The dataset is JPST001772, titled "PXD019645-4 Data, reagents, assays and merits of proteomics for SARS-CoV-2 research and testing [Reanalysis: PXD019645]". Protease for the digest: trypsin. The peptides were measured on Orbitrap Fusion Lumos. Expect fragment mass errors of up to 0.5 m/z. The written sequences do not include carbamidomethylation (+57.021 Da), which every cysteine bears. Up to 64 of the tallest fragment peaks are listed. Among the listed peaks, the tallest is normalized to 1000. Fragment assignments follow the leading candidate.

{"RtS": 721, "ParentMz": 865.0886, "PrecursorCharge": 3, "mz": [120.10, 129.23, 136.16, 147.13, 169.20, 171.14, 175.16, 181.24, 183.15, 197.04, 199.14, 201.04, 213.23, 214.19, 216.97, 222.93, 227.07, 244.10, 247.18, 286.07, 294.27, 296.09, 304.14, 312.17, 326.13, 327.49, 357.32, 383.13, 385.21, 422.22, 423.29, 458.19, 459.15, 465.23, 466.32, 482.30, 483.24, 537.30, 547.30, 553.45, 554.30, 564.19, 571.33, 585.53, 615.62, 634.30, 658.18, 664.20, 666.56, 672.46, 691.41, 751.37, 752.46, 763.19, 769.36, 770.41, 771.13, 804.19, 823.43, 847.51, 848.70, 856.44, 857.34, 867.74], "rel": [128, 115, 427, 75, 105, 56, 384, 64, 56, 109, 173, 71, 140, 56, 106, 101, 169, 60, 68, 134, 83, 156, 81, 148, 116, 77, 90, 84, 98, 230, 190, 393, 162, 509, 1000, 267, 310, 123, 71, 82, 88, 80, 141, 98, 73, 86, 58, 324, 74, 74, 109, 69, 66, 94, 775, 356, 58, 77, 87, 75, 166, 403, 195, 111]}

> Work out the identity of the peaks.
| m/z | ion |
|---|---|
| 175.16 | y1 |
| 181.24 | y3++ |
| 458.19 | y4 |
| 571.33 | y5 |
| 672.46 | y6 |
| 769.36 | y7 |
| 385.21 | y7++ |
| 856.44 | y8 |
| 634.30 | b5 |
| 763.19 | b6 |
| 244.10 | y2-H2O |
| 751.37 | y7-H2O |
| 120.10 | imm. F |
| 136.16 | imm. Y |
| 459.15 | y4 isotope |
| 770.41 | y7 isotope |
| 857.34 | y8 isotope |

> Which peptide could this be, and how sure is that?
KNEVYETFSYPESYSPTLPVSR (confidence 99%)

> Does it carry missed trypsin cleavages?
Yes, 1: after K1.

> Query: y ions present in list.
y1, y3, y4, y5, y6, y7 and y8.

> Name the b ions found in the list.
b5 and b6.